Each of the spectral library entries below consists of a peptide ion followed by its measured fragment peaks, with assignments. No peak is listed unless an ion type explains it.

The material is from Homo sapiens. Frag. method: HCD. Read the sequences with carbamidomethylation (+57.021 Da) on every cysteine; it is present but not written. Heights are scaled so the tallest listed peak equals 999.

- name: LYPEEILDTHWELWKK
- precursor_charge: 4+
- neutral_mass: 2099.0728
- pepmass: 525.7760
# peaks
102.06,73 imm(E)
110.07,302 imm(H)
129.10,667 y1-18
130.09,177 y1-17
136.08,999 imm(Y)
147.11,209 y1
159.09,262 imm(W)
199.11,282 int PE-28
199.18,64 int IL-28
201.12,80 int LD-28
211.12,12 int TH-28
215.14,86 int EI-28
227.10,337 int PE
227.17,14 int IL
229.12,21 int LD
231.10,25 int EE-28
239.11,107 int TH
241.08,21 int EE-18
243.13,25 int EI
249.16,549 a2
257.20,17 y2-18
259.09,82 int EE
275.21,119 y2
277.15,82 b2
300.17,16 int LW
315.18,87 int WK
316.13,60 int WE
324.14,47 int HW
336.13,18 int DTH-18
354.14,21 int DTH
356.15,463 int PEE
372.17,24 int EEI
425.19,15 int THW
429.21,47 int WEL
461.29,82 y3
467.23,12 int LDTH
469.23,109 int PEEI
513.78,85 y7^2
554.23,18 int THWE
564.30,81 y8^2
574.37,59 y4
582.31,24 int PEEIL
604.30,21 a5
621.82,73 y9^2
632.29,22 b5
669.36,17 y10-18^2
678.35,56 y10^2
685.40,13 y5-18
703.41,48 y5
855.44,13 y13-17^2
889.49,184 y6
1242.63,38 y9
Match confidence: 0.99